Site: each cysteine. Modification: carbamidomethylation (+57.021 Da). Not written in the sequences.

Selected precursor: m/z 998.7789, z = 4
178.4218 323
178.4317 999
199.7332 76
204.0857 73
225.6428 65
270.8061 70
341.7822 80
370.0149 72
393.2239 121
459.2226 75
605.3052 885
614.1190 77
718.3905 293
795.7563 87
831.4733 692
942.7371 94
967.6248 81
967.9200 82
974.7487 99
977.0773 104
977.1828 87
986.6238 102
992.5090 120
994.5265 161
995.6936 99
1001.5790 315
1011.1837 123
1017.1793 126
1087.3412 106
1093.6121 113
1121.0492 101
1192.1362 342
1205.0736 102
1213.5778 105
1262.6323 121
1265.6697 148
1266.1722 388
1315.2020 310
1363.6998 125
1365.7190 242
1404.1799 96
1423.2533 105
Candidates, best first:
  AGVKLEVANM[Dioxidation]QAELVAKPSVSVEFVTNM[Oxidation]GIIIPDFAR (prob. 0.35)
Precursor neutral mass: 3991.086 Da
Matched peaks:
- 393.2239: y(3)
- 605.3052: y(5)
- 718.3905: y(6)
- 831.4733: y(7)
- 994.5265: parent-NH3^4
- 1001.5790: y(9)
- 1192.1362: b(23)^2
- 1265.6697: b(24)^2
- 1266.1722: b(24)^2 isotope
- 1315.2020: b(25)^2
- 1363.6998: y(12)
- 1365.7190: b(26)^2

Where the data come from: The biological source of the sample is Homo sapiens. The proteins were cleaved with trypsin. MS instrument: Orbitrap Fusion Lumos | fragmentation: HCD.